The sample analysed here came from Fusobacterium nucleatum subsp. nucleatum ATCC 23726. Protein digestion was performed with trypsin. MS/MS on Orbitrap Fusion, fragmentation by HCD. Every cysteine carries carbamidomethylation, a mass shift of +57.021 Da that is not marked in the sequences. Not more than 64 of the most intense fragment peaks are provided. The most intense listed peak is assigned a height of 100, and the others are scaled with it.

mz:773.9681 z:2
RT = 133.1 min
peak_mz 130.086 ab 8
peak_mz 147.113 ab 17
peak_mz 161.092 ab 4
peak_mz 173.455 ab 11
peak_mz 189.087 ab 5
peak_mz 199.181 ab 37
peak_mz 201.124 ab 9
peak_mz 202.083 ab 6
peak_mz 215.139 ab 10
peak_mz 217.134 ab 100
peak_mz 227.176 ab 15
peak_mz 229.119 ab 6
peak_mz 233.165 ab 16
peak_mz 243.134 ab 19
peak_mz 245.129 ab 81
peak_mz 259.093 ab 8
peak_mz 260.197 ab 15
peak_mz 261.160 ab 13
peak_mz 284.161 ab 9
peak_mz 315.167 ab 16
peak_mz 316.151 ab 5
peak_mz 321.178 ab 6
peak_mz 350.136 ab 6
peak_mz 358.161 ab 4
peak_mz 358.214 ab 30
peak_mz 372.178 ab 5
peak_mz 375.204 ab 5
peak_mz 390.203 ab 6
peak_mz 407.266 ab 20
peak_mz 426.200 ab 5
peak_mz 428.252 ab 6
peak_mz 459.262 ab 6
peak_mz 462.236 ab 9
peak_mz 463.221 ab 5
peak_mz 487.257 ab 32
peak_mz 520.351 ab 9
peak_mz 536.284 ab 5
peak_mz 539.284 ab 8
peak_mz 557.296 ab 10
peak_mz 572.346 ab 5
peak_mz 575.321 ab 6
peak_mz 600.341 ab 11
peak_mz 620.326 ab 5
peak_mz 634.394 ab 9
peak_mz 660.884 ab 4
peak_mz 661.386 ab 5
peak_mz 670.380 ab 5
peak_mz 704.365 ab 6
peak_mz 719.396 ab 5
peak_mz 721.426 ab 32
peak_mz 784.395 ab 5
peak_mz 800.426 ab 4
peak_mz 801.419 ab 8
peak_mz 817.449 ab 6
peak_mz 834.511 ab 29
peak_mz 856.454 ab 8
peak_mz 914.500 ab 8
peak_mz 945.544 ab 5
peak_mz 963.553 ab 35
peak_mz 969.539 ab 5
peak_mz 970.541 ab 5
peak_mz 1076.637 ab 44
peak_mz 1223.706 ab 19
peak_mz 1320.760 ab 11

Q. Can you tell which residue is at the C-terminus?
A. Lysine, written K.

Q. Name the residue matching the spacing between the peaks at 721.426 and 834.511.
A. Observed 113.085, residue mass 113.084, matched to leucine or isoleucine (L/I).

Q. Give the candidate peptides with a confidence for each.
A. ILPFLEISNLFLK, probability 99%

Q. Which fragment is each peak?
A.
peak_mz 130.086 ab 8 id y1-NH3+
peak_mz 147.113 ab 17 id y1+
peak_mz 161.092 ab 4 id none
peak_mz 173.455 ab 11 id none
peak_mz 189.087 ab 5 id none
peak_mz 199.181 ab 37 id a2+
peak_mz 201.124 ab 9 id none
peak_mz 202.083 ab 6 id none
peak_mz 215.139 ab 10 id none
peak_mz 217.134 ab 100 id none
peak_mz 227.176 ab 15 id b2+
peak_mz 229.119 ab 6 id none
peak_mz 233.165 ab 16 id none
peak_mz 243.134 ab 19 id none
peak_mz 245.129 ab 81 id none
peak_mz 259.093 ab 8 id none
peak_mz 260.197 ab 15 id y2+
peak_mz 261.160 ab 13 id none
peak_mz 284.161 ab 9 id none
peak_mz 315.167 ab 16 id internal ISN
peak_mz 316.151 ab 5 id none
peak_mz 321.178 ab 6 id none
peak_mz 350.136 ab 6 id none
peak_mz 358.161 ab 4 id none
peak_mz 358.214 ab 30 id internal LPF
peak_mz 372.178 ab 5 id none
peak_mz 375.204 ab 5 id internal NLF
peak_mz 390.203 ab 6 id internal FLE
peak_mz 407.266 ab 20 id y3+
peak_mz 426.200 ab 5 id none
peak_mz 428.252 ab 6 id internal ISNL
peak_mz 459.262 ab 6 id none
peak_mz 462.236 ab 9 id internal SNLF
peak_mz 463.221 ab 5 id none
peak_mz 487.257 ab 32 id internal PFLE
peak_mz 520.351 ab 9 id y4+
peak_mz 536.284 ab 5 id none
peak_mz 539.284 ab 8 id none
peak_mz 557.296 ab 10 id none
peak_mz 572.346 ab 5 id none
peak_mz 575.321 ab 6 id none
peak_mz 600.341 ab 11 id internal PFLEI
peak_mz 620.326 ab 5 id none
peak_mz 634.394 ab 9 id y5+
peak_mz 660.884 ab 4 id y11++
peak_mz 661.386 ab 5 id y11++ M+1
peak_mz 670.380 ab 5 id none
peak_mz 704.365 ab 6 id none
peak_mz 719.396 ab 5 id none
peak_mz 721.426 ab 32 id y6+
peak_mz 784.395 ab 5 id none
peak_mz 800.426 ab 4 id none
peak_mz 801.419 ab 8 id none
peak_mz 817.449 ab 6 id none
peak_mz 834.511 ab 29 id y7+
peak_mz 856.454 ab 8 id none
peak_mz 914.500 ab 8 id none
peak_mz 945.544 ab 5 id y8-H2O+
peak_mz 963.553 ab 35 id y8+
peak_mz 969.539 ab 5 id none
peak_mz 970.541 ab 5 id none
peak_mz 1076.637 ab 44 id y9+
peak_mz 1223.706 ab 19 id y10+
peak_mz 1320.760 ab 11 id y11+
Looks chimeric with: STLEEVIFSDLIIHVADISSK, charge 3, m/z 772.75; its peaks: b2+ 189.087, y3+ 321.178, y6+ 620.326, y7+ 719.396, y8+ 856.454, y9+ 969.539